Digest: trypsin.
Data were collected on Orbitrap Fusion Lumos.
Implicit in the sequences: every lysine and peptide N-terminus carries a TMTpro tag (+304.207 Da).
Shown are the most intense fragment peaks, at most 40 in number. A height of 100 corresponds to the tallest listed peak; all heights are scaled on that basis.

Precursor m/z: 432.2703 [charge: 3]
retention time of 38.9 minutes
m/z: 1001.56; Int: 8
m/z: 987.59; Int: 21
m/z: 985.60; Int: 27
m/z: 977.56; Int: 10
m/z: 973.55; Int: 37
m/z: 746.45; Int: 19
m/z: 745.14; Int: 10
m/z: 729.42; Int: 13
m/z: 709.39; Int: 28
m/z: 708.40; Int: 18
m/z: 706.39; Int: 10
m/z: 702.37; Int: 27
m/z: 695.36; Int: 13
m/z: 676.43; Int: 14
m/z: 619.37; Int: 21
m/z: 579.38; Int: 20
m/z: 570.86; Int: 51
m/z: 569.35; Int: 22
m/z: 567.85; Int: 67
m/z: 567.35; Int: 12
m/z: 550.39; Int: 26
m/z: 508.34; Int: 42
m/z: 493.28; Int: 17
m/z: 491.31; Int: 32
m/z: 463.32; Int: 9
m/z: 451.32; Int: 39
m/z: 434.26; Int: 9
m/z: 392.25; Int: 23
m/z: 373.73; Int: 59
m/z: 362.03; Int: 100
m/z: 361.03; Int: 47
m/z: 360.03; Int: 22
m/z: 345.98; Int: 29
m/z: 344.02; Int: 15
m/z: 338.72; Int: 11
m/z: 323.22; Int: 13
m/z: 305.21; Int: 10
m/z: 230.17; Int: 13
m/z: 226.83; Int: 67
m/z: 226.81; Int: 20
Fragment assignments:
cleaved tag	305.21
y4(2+)	338.72
b1	392.25
y1	451.32
a2	463.32
b2	491.31
y2	508.34
y3	579.38
b3	619.37
y4	676.43
Match: SVQPAGK
Chance of being right: 99%
Formula: C45[13C]14H101N11[15N]4O16
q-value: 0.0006